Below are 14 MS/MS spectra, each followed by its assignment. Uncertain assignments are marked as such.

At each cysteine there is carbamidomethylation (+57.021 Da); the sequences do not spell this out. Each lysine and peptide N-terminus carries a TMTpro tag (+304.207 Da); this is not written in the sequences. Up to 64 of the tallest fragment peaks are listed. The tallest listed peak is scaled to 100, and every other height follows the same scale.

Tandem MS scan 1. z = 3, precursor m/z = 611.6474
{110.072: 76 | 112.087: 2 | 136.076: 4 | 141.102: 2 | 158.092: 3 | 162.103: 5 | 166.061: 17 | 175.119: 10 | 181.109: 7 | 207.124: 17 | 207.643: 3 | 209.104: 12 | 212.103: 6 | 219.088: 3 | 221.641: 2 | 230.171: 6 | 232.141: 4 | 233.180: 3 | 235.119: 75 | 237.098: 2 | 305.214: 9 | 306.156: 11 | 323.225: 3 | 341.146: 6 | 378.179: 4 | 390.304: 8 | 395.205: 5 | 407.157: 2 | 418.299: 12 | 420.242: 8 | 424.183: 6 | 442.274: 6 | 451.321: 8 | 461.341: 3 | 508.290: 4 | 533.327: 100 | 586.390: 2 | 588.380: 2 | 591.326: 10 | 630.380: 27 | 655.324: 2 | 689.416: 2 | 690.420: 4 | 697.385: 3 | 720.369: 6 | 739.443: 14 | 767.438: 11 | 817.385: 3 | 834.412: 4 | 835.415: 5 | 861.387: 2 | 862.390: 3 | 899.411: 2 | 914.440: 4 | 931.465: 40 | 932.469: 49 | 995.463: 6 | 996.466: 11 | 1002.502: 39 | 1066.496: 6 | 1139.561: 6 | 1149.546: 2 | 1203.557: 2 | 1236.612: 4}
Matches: {"IDPHAPNEM[+15.9949]LYGR": "99%"}
PTMs: oxidation on M9
Source protein: Glutathione S-transferase LANCL1 (LANCL1, O43813)
Taxon: Homo sapiens
Residues whose order the peaks leave open: P6-E8
Ion assignments:
H immonium	110.07
R-NH3 immonium	112.09
Y immonium	136.08
y1-NH3	158.09
y1	175.12
y2	232.14
intact tag	305.21
PHA internal	306.16
PNE internal	341.15
y3-NH3	378.18
a1	390.30
y3	395.21
b1	418.30
y4	508.29
b2	533.33
y5-CH4SO	591.33
b3	630.38
y5	655.32
y6-CH4SO	720.37
a4	739.44
b4	767.44
y7-CH4SO	834.41
y8-CH4SO	931.47
y8	995.46
y9-CH4SO	1002.50
y9	1066.50
y10-CH4SO	1139.56
y10	1203.56
y11-CH4SO	1236.61

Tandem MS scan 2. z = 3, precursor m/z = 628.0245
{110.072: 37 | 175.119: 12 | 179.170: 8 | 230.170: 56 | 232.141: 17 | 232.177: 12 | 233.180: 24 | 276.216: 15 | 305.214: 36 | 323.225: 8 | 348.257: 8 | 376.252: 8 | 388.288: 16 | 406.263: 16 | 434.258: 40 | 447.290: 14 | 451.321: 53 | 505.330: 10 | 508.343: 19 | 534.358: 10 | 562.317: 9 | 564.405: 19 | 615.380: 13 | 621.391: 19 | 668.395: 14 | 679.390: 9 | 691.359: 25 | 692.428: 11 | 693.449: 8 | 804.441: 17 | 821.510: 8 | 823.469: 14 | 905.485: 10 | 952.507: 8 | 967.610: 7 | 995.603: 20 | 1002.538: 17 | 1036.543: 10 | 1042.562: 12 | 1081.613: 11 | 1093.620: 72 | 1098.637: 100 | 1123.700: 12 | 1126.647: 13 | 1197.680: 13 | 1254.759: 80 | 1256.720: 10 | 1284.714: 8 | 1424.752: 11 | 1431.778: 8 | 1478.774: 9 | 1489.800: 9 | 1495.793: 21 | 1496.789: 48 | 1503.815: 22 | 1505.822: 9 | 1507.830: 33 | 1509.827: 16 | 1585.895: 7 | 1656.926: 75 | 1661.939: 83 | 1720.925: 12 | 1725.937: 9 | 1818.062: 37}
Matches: {"EKEMASM[+15.9949]K": "90%"}
PTMs: oxidation on M7
Source protein: Myosin-7 (MYH7, P12883)
Taxon: Homo sapiens
Residues whose order the peaks leave open: K2-E3
Ion assignments:
intact tag	305.21
a1	406.26
b1	434.26
y1	451.32
y2-CH4SO	534.36
y3-CH4SO	621.39
y4-CH4SO	692.43
y5-CH4SO	823.47
y6-CH4SO	952.51
a3	967.61
b3	995.60
b4	1126.65
b5	1197.68
a6	1256.72
b6	1284.71
y7-NH3	1431.78

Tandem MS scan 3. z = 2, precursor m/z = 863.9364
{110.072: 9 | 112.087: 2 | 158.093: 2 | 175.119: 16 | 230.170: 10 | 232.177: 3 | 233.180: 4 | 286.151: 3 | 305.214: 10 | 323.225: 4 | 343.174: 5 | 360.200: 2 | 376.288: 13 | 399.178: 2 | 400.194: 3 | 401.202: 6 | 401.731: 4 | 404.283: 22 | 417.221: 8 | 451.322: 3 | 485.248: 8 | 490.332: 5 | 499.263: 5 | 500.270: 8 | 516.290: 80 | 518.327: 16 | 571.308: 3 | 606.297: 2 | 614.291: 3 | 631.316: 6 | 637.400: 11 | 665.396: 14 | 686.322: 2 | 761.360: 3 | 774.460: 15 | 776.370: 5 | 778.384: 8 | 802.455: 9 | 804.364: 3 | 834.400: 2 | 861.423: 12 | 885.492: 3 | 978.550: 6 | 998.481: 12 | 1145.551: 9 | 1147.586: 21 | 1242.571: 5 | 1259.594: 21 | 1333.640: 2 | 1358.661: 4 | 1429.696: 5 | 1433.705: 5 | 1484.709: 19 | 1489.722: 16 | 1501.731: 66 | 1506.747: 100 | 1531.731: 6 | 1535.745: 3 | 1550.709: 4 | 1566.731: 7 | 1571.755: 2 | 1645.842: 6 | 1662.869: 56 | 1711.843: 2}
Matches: {"VNFHM[+15.9949]FDVGGQR": "99%"}
PTMs: oxidation on M5
Residues whose order the peaks leave open: G10-Q11
Ion assignments:
H immonium	110.07
R-NH3 immonium	112.09
y1-NH3	158.09
y1	175.12
y2-NH3	286.15
intact tag	305.21
y3-NH3	343.17
y3	360.20
a1	376.29
NFH internal	399.18
y4-NH3	400.19
b1	404.28
y4	417.22
a2	490.33
y5-NH3	499.26
y5	516.29
b2	518.33
b7++	606.30
y6-NH3	614.29
y6	631.32
a3	637.40
b3	665.40
y7-NH3	761.36
a4	774.46
y7	778.38
b4	802.46
y8-CH4SO	861.42
b5-CH4SO	885.49
y9-CH4SO	998.48
y10-CH4SO	1145.55
b7-CH4SO	1147.59
y11-CH4SO	1259.59

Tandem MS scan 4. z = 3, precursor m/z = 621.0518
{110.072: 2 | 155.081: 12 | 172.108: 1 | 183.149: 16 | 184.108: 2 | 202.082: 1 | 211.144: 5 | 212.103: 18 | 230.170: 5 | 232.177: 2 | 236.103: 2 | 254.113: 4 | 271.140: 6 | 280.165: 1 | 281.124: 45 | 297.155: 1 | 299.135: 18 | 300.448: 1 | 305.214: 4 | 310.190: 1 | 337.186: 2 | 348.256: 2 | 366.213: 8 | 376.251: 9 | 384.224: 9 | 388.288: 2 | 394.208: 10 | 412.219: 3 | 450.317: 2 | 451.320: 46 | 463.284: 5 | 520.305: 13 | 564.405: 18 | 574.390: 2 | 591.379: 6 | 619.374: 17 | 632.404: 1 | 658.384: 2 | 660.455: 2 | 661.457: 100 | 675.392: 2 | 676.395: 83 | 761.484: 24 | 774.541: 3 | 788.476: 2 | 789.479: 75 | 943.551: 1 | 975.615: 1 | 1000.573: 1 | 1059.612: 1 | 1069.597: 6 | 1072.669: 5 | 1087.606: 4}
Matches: {"ASGVGLPGGSLPIK": "99%"}
PTMs: only the fixed ones
Source protein: LIM domain-binding protein 3 (LDB3, O75112)
Taxon: Homo sapiens
Residues whose order the peaks leave open: none
Ion assignments:
PG internal	155.08
LP-CO internal	183.15
GGS internal	202.08
LP internal	211.14
PGG internal	212.10
PGGS internal	299.14
intact tag	305.21
a1	348.26
b1	376.25
PGGSL internal	412.22
y1	451.32
b2	463.28
b3	520.31
y2	564.41
a4	591.38
b4	619.37
b5-H2O	658.38
y3	661.46
b5	676.40
a6	761.48
y4	774.54
b6	789.48
b8	943.55
y7	975.62
b9	1000.57
a10	1059.61
b10-H2O	1069.60
y8	1072.67
b10	1087.61

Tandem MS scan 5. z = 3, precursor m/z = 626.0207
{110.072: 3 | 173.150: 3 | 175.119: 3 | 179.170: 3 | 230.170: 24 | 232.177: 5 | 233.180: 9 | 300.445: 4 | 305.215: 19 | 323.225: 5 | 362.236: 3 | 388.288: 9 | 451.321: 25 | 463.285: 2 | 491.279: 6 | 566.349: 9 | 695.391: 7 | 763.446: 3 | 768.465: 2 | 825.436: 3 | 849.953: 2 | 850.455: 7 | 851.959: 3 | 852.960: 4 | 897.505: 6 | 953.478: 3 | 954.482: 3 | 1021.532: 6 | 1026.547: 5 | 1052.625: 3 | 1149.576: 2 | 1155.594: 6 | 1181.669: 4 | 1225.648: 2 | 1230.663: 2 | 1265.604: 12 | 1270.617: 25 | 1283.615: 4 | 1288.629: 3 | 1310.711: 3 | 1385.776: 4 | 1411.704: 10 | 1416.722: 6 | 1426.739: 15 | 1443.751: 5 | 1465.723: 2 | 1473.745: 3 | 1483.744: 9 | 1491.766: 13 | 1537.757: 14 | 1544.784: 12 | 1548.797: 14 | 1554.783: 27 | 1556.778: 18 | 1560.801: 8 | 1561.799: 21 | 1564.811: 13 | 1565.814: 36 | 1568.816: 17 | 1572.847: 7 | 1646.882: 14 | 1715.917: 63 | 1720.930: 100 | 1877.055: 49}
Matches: {"GEKEEEDK": "90%"}
PTMs: only the fixed ones
Residues whose order the peaks leave open: none
Ion assignments:
intact tag	305.22
b1	362.24
y1	451.32
a2	463.29
b2	491.28
y2	566.35
y3	695.39
y5	953.48
y5 13C	954.48
b4	1052.63
b5	1181.67
b6	1310.71
y6	1385.78

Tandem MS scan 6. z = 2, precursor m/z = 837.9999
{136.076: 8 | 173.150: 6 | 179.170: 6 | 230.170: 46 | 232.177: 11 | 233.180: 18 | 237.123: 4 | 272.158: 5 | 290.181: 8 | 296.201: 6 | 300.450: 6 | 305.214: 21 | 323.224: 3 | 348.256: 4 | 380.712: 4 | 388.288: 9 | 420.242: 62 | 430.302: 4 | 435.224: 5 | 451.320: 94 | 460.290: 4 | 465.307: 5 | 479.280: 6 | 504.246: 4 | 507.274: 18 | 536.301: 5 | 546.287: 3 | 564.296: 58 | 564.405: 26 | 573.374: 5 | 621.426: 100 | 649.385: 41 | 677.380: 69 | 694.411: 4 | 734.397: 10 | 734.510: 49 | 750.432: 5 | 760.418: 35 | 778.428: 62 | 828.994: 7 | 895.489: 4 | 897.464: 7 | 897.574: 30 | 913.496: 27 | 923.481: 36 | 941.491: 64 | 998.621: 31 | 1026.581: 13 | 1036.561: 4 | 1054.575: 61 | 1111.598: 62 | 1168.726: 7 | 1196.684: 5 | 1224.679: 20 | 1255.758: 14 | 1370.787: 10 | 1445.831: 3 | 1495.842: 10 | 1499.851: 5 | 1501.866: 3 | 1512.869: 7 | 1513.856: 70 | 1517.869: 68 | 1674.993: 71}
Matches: {"DSGITYLGIK": "99%"}
PTMs: only the fixed ones
Source protein: Dual specificity protein phosphatase 3 (DUSP3, P51452)
Taxon: Homo sapiens
Residues whose order the peaks leave open: none
Ion assignments:
Y immonium	136.08
intact tag	305.21
b1	420.24
GITY internal	435.22
y1	451.32
a2	479.28
b2	507.27
a3	536.30
b3-H2O	546.29
b3	564.30
y2	564.41
y3	621.43
a4	649.39
b4	677.38
y4	734.51
a5	750.43
b5-H2O	760.42
b5	778.43
precursor-H2O++	828.99
y5	897.57
a6	913.50
b6-H2O	923.48
b6	941.49
y6	998.62
a7	1026.58
b7-H2O	1036.56
b7	1054.58
b8	1111.60
y8	1168.73
a9	1196.68
b9	1224.68
y9	1255.76
precursor	1674.99

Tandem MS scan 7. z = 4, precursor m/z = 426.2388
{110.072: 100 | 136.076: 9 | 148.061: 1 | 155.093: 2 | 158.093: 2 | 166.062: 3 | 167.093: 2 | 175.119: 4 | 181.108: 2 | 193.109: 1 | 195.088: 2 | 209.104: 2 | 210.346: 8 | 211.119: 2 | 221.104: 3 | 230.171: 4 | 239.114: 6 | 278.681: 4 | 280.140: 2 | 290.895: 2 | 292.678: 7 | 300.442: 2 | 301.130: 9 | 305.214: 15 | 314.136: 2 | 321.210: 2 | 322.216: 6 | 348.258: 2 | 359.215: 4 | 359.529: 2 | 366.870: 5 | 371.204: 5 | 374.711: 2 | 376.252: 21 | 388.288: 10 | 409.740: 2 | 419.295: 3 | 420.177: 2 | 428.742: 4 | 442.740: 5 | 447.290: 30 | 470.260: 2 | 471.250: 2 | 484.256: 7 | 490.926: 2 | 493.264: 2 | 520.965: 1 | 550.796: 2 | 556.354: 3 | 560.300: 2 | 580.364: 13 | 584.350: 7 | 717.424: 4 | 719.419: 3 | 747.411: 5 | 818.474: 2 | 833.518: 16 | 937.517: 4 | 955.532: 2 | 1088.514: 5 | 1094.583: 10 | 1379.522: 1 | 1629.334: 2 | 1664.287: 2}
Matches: {"AAHYHTHKE": "99%"}
PTMs: only the fixed ones
Source protein: Protein S100-A12 (S100A12, P80511)
Taxon: Homo sapiens
Residues whose order the peaks leave open: none
Ion assignments:
H immonium	110.07
Y immonium	136.08
y1	148.06
AH-CO internal	181.11
AH internal	209.10
HT-CO internal	211.12
HT-H2O internal	221.10
HT internal	239.11
b3++	292.68
HY internal	301.13
intact tag	305.21
a1	348.26
y3++	359.22
b1	376.25
y4++	409.74
a2	419.30
b5++	442.74
b2	447.29
b6-H2O++	484.26
b6++	493.26
y6-H2O++	550.80
a3	556.35
y2	580.36
b3	584.35
y3	717.42
a4	719.42
b4	747.41
y4	818.47
y5-H2O	937.52
y5	955.53

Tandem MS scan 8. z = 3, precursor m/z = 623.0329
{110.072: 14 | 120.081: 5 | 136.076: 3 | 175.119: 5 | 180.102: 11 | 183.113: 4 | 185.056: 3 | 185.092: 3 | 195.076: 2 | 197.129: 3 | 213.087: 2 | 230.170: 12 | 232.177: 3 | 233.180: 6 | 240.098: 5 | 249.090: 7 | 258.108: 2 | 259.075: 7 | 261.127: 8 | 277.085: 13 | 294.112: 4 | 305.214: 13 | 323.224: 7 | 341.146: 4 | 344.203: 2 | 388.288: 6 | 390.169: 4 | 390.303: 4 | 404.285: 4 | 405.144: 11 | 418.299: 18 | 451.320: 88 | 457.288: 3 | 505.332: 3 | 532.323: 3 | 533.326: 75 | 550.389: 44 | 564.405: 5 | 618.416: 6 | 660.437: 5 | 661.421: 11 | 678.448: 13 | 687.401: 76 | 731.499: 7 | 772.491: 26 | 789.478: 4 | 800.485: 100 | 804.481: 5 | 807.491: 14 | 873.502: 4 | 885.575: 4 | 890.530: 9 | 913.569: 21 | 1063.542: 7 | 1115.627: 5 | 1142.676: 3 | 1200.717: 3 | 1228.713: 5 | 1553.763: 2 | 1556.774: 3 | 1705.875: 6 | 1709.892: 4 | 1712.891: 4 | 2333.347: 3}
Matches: {"LDPGLIM[+15.9949]EQVK": "99%"}
PTMs: oxidation on M7
Source protein: Mitochondrial import inner membrane translocase subunit Tim13 (TIMM13, Q9Y5L4)
Taxon: Homo sapiens
Residues whose order the peaks leave open: P3-G4
Ion assignments:
DP-CO internal	185.09
DP internal	213.09
EQ-H2O internal	240.10
M[+15.9949]E-CO internal	249.09
EQ internal	258.11
M[+15.9949]E-H2O internal	259.08
IM[+15.9949] internal	261.13
M[+15.9949]E internal	277.09
intact tag	305.21
IM[+15.9949]E internal	390.17
a1	390.30
M[+15.9949]EQ internal	405.14
b1	418.30
y1	451.32
a2	505.33
b2	533.33
y2	550.39
y3-H2O	660.44
y3-NH3	661.42
y3	678.45
b4	687.40
a5	772.49
y4-H2O	789.48
b5	800.49
y4	807.49
a6	885.58
y5-CH4SO	890.53
b6	913.57

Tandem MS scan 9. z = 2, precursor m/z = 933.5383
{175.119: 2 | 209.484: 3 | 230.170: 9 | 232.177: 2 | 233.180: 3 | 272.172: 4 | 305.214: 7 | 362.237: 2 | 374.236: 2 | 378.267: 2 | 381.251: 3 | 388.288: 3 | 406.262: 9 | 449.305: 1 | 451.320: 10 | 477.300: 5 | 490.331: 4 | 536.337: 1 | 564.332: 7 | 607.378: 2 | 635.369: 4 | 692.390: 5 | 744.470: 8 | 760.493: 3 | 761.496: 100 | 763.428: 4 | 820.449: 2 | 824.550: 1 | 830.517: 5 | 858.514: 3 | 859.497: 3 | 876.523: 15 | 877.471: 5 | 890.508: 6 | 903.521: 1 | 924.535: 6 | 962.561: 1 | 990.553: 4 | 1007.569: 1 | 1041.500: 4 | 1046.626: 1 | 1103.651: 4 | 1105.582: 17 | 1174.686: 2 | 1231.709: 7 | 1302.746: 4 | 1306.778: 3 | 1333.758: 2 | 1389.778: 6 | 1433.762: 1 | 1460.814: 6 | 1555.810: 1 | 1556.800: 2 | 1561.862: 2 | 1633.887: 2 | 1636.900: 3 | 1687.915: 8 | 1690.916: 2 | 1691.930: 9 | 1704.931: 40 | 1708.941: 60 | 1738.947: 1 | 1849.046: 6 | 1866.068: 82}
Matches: {"ASATGAGPAAAEKR": "70%", "ASTAGAGPAAAEKR": "20%"}
Ion assignments for the first candidate:
y1	175.12
intact tag	305.21
a4	607.38
b4	635.37
b5	692.39
b6	763.43
b7	820.45
precursor-H2O++	924.54
y7	1046.63
y8	1103.65
y9	1174.69
y10	1231.71
precursor	1866.07

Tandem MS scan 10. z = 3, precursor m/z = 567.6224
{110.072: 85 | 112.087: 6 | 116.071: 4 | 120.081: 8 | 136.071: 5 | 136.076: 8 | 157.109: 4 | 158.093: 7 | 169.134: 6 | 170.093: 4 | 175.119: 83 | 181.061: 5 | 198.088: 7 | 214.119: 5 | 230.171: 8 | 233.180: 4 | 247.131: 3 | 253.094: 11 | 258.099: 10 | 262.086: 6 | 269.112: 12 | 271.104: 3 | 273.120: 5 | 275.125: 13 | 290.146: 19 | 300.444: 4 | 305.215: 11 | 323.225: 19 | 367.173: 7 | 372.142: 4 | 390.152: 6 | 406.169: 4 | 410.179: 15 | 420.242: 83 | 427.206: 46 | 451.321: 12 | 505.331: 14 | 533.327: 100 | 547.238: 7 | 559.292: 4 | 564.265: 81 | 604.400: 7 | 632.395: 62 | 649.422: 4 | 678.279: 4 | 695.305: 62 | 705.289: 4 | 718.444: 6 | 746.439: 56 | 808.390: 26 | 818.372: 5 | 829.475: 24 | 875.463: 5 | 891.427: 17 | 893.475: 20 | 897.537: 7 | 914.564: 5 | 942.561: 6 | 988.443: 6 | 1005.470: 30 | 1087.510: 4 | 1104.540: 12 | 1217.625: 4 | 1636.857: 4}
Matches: {"DIVNM[+15.9949]LMHHDR": "99%"}
PTMs: oxidation on M5
Residues whose order the peaks leave open: none
Ion assignments:
H immonium	110.07
R-NH3 immonium	112.09
y1-H2O	157.11
y1-NH3	158.09
y1	175.12
VN internal	214.12
HH-CO internal	247.13
HD internal	253.09
NM[+15.9949] internal	262.09
y2-NH3	273.12
HH internal	275.13
y2	290.15
intact tag	305.22
HHD internal	390.15
MHH internal	406.17
y3-NH3	410.18
b1	420.24
y3	427.21
a2	505.33
b2	533.33
y4-NH3	547.24
y4	564.27
a3	604.40
b3	632.40
y5-NH3	678.28
y5	695.31
a4	718.44
b4	746.44
y6	808.39
b5-CH4SO	829.48
b5-H2O	875.46
y7-CH4SO	891.43
b5	893.48
b6-CH4SO	942.56
y8-CH4SO	1005.47
y9-CH4SO	1104.54
y10-CH4SO	1217.63

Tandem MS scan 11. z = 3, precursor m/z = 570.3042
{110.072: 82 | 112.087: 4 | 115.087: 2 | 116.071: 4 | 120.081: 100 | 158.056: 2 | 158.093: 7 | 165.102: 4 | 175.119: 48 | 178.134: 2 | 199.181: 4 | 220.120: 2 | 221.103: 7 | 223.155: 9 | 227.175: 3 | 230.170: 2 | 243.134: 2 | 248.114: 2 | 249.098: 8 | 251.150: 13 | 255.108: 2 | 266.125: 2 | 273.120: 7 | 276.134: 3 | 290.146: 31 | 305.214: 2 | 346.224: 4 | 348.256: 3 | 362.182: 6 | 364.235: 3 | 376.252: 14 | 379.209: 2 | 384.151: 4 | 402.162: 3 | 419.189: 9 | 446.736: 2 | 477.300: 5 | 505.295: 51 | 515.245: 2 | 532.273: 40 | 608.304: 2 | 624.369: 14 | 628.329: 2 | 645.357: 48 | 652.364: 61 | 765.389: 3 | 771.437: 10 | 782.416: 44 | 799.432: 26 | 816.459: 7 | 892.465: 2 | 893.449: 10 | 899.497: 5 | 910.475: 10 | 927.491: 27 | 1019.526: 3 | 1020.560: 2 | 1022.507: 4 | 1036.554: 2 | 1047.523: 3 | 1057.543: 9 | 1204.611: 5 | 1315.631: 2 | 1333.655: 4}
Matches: {"AEFFQHLIEDR": "99%"}
PTMs: only the fixed ones
Source protein: Protein transport protein Sec24B (SEC24B, O95487)
Taxon: Homo sapiens
Residues whose order the peaks leave open: none
Ion assignments:
H immonium	110.07
R-NH3 immonium	112.09
F immonium	120.08
y1-NH3	158.09
y1	175.12
LI-CO internal	199.18
HL-CO internal	223.16
LI internal	227.18
IE internal	243.13
HL internal	251.15
QH internal	266.13
y2-NH3	273.12
FQ internal	276.13
y2	290.15
intact tag	305.21
a1	348.26
HLI internal	364.24
b1	376.25
QHL internal	379.21
y3-NH3	402.16
y3	419.19
y7-H2O++	446.74
a2	477.30
b2	505.30
y4-NH3	515.25
y4	532.27
a3	624.37
y5-NH3	628.33
y5	645.36
b3	652.36
y6-NH3	765.39
a4	771.44
y6	782.42
b4	799.43
y7-H2O	892.47
y7-NH3	893.45
a5	899.50
y7	910.48
b5	927.49
b6-NH3	1047.52
y8	1057.54
y9	1204.61
y10	1333.66

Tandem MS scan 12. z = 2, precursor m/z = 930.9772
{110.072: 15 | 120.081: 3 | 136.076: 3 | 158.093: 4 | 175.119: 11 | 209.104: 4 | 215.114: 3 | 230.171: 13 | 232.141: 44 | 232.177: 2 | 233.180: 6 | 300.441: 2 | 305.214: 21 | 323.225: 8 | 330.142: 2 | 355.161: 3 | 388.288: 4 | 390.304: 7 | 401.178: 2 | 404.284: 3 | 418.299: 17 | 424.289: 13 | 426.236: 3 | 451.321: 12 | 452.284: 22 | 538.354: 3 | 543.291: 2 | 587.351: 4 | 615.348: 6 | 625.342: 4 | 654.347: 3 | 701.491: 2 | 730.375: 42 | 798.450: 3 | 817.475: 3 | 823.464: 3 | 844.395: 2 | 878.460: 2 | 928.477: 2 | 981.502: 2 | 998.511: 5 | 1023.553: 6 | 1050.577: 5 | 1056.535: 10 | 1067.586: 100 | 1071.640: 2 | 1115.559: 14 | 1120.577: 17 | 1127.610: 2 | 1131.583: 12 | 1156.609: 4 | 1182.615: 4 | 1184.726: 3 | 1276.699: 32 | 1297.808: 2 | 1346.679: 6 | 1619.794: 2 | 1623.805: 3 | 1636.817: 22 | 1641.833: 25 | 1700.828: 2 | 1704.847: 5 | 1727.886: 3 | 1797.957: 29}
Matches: {"FYDPTAGVVM[+15.9949]LDGR": "99%"}
PTMs: oxidation on M10
Source protein: Mitochondrial potassium channel ATP-binding subunit (ABCB8, Q9NUT2)
Taxon: Homo sapiens
Residues whose order the peaks leave open: P4-T5, A6-G7, V8-D12
Ion assignments:
F immonium	120.08
Y immonium	136.08
y1-NH3	158.09
y1	175.12
y2-NH3	215.11
y2	232.14
intact tag	305.21
y3-NH3	330.14
a1	424.29
PTAGV internal	426.24
b1	452.28
y5-CH4SO	543.29
a2	587.35
b2	615.35
b3	730.38
y8-CH4SO	798.45
b5	928.48
b6-H2O	981.50
b7	1056.54
y11-CH4SO	1067.59
y11	1131.58
y12-CH4SO	1182.62

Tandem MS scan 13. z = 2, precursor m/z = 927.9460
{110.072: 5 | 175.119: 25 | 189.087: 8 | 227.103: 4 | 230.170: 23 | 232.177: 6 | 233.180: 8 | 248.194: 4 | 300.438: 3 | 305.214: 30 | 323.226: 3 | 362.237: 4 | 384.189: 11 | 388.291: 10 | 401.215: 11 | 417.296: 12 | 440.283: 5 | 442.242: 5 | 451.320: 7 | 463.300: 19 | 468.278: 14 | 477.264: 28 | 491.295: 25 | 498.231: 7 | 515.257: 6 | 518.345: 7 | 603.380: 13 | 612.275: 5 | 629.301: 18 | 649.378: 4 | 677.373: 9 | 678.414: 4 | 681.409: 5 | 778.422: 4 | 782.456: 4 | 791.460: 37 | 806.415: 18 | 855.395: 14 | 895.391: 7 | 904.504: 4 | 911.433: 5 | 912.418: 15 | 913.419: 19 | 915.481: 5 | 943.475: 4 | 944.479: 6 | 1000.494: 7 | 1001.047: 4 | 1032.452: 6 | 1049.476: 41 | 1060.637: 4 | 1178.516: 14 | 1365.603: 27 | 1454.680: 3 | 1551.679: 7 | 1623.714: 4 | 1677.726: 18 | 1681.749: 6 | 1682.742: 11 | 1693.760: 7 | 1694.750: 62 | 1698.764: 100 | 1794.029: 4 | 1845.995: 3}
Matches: {"WWEHGPENNPER": "99%"}
PTMs: only the fixed ones
Source protein: Ryanodine receptor 2 (RYR2, Q92736)
Taxon: Homo sapiens
Residues whose order the peaks leave open: P6-E7, P10-E11
Ion assignments:
H immonium	110.07
y1	175.12
intact tag	305.21
y3-NH3	384.19
y3	401.22
a1	463.30
b1	491.30
y4-NH3	498.23
y4	515.26
y5-NH3	612.28
y5	629.30
a2	649.38
b2	677.37
a3	778.42
b3	806.42
y7	855.40
y8-NH3	895.39
y8	912.42
a4	915.48
b4	943.48
b5	1000.49
y9-NH3	1032.45
y9	1049.48
y10	1178.52
b9	1454.68

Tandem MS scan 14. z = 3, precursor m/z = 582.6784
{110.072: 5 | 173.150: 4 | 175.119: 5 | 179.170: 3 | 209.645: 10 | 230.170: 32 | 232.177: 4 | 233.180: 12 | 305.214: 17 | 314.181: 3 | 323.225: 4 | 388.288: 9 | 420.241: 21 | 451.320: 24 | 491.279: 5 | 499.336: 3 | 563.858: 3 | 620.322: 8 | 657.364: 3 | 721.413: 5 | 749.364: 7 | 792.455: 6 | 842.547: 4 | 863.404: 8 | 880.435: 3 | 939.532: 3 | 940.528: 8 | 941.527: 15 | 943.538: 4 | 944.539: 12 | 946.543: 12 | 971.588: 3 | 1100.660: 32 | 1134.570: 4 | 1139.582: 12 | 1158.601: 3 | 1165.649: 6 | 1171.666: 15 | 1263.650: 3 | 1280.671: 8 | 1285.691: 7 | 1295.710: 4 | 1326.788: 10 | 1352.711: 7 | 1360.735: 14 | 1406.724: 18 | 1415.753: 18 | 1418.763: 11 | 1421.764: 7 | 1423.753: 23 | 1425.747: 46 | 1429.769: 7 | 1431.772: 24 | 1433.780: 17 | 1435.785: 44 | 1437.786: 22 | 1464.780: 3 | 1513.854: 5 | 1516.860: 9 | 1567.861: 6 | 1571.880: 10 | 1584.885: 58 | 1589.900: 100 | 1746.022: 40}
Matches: {"DAEENKK": "90%"}
PTMs: only the fixed ones
Source protein: Caldesmon (CALD1, Q05682)
Taxon: Homo sapiens
Residues whose order the peaks leave open: none
Ion assignments:
intact tag	305.21
b1	420.24
y1	451.32
b2	491.28
y3++	499.34
y4++	563.86
b3	620.32
b4	749.36
b5	863.40
b6	1295.71
y6	1326.79
precursor	1746.02

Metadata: The sample is from Homo sapiens. Proteins were digested with trypsin. Spectrometer: Q Exactive HF-X. Fragment m/z values are singly charged equivalents where a charge could be assigned, and as recorded otherwise.